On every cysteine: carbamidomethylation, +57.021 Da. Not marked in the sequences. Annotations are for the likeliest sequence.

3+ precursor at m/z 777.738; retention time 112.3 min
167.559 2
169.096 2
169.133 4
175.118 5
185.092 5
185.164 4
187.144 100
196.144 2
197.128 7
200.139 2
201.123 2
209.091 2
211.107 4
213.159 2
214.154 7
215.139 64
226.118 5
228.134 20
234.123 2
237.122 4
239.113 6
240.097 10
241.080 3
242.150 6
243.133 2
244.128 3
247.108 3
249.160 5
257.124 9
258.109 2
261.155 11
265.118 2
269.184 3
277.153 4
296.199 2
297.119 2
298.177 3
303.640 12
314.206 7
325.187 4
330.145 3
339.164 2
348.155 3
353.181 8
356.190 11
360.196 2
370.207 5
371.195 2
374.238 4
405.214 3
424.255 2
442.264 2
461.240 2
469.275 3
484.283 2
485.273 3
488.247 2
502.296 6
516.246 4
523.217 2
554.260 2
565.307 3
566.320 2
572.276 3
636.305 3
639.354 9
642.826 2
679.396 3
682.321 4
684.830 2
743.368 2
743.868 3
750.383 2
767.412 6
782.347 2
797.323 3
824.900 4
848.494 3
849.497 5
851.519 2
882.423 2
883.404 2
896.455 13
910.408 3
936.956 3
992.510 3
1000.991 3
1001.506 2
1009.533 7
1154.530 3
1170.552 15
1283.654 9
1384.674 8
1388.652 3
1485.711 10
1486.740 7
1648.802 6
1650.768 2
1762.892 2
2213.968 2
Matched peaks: nothing assigned
Ranked matches: no confident match
Observed mass: 2330.192 Da

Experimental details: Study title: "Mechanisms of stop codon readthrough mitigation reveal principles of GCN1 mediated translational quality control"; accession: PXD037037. The study's record names Caenorhabditis elegans and Homo sapiens. Peptides were generated by digestion with trypsin. Tandem mass spectra were obtained on Q Exactive HF by means of HCD fragmentation.